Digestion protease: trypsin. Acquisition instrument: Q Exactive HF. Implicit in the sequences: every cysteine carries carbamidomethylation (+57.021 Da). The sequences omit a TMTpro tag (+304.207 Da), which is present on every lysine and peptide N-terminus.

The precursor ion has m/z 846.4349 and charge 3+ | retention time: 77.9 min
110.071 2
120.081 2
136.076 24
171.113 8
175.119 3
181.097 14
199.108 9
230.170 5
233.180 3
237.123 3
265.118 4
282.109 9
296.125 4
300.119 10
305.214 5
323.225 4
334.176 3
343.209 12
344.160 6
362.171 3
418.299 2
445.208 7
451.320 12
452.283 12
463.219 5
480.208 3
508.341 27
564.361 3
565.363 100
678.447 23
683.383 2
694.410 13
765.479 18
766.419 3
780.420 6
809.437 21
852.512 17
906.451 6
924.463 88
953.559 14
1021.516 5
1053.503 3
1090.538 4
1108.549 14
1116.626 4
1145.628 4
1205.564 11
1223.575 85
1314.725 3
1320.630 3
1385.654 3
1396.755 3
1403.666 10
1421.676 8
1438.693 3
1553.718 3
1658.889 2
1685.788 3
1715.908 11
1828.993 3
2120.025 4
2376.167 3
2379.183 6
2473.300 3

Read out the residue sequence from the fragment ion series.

Precursor m/z 846.4349 at 3+ works out to 2536.283 Da neutral mass.

y series, reading in from the C-terminus, initial value water plus a proton (19.018):
y1 451.320: +432.302 = K(+304.21)
y2 508.341: +57.021 = G
y4 678.447: +170.106 = a gap, perhaps A + V, or G + L/I
y5 765.479: +87.032 = S
y6 852.512: +87.033 = S
y7 953.559: +101.047 = T
y8 1116.626: +163.067 = Y
y10 1314.725: +198.099 = a gap, perhaps P + T
From the last y ion up to MH+: 1222.57 = a gap, left open

b series, N-terminal residue first, counted from a proton (1.007):
b1 452.283: +451.276 = F with the terminal +304.21
b2 565.363: +113.080 = L/I
b3 694.410: +129.047 = E
b4 809.437: +115.027 = D
b5 924.463: +115.026 = D
b6 1021.516: +97.053 = P
b7 1108.549: +87.033 = S
b8 1223.575: +115.026 = D
b9 1320.630: +97.055 = P
b10 1421.676: +101.046 = T
b12 1685.788: +264.112 = a gap, perhaps T + Y

Combined: FLEDDPSDPTYTSS[170.106]GK. These steps give only the mass of each gap. I and L are not distinguished.

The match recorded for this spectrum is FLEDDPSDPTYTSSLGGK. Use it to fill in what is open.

LG accounts for the 170.106 gap (calc. 170.106).
Its calculated mass is 2536.283 Da, and the precursor gives 2536.283.

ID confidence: 99%
Fragment annotation: 120.081 is imm F, 136.076 is imm Y, 171.113 is LG internal, 181.097 is PT-H2O internal, 199.108 is PT internal, 237.123 is TY-CO internal, 265.118 is TY internal, 282.109 is DPS-H2O internal, 300.119 is DPS internal, 305.214 is tag ion, 344.160 is PTY-H2O internal, 362.171 is PTY internal, 451.320 is y1, 452.283 is b1, 463.219 is PTYT internal, 508.341 is y2, 565.363 is b2, 678.447 is y4, 694.410 is b3, 765.479 is y5, 809.437 is b4, 852.512 is y6, 906.451 is b5-H2O, 924.463 is b5, 953.559 is y7, 1021.516 is b6, 1090.538 is b7-H2O, 1108.549 is b7, 1116.626 is y8, 1205.564 is b8-H2O, 1223.575 is b8, 1314.725 is y10, 1320.630 is b9, 1403.666 is b10-H2O, 1421.676 is b10, 1685.788 is b12